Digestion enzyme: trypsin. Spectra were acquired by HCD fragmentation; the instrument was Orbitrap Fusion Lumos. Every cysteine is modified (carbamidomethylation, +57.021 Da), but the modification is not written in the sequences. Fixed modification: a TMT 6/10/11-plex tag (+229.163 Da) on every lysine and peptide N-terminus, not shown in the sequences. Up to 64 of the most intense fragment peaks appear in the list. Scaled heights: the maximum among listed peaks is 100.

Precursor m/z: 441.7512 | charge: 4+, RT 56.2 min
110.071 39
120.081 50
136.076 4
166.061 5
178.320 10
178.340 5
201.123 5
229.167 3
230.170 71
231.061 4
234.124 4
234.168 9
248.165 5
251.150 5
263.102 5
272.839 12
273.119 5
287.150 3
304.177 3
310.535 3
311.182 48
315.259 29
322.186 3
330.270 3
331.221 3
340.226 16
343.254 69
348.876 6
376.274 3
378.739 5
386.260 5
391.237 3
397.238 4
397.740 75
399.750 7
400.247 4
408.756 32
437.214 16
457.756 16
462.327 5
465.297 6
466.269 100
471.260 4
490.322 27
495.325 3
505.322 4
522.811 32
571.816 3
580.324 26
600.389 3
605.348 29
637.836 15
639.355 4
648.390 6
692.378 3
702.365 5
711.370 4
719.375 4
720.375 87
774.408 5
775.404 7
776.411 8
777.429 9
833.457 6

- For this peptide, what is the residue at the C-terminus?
  Aspartate (D).

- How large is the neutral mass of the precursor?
  1762.976 Da, the result of (m/z minus 1.00728) times 4.

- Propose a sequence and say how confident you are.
  LFN(+0.98)DIHKFRD
Posterior probability: 99%
Other contenders: n/a

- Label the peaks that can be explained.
  437.214 [y3]; 397.740 [y4^2]; 466.269 [y5^2]; 311.182 [y5^3]; 522.811 [y6^2]; 348.876 [y6^3]; 580.324 [y7^2]; 637.836 [y8^2]; 711.370 [y9^2]; 343.254 [b1]; 490.322 [b2]; 605.348 [b3]; 720.375 [b4]; 833.457 [b5]; 273.119 [y2-17]; 457.756 [y5-17^2]; 571.816 [y7-17^2]; 702.365 [b4-18]; 315.259 [a1]; 462.327 [a2]; 692.378 [a4]; 231.061 [internal N(+0.98)D]; 251.150 [internal IH]; 263.102 [internal FN(+0.98)]; 304.177 [internal FR]; 495.325 [internal HK]; 110.071 [imm. H]; 120.081 [imm. F]; 230.170 [intact tag]

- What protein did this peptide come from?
  CCN family member 1 (CCN1, O00622), residues 372 to 381.

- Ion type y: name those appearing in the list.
  y3, y4, y5, y6, y7, y8 and y9.

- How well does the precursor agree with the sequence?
  Theory gives m/z 441.7516; the error is then -0.9 ppm.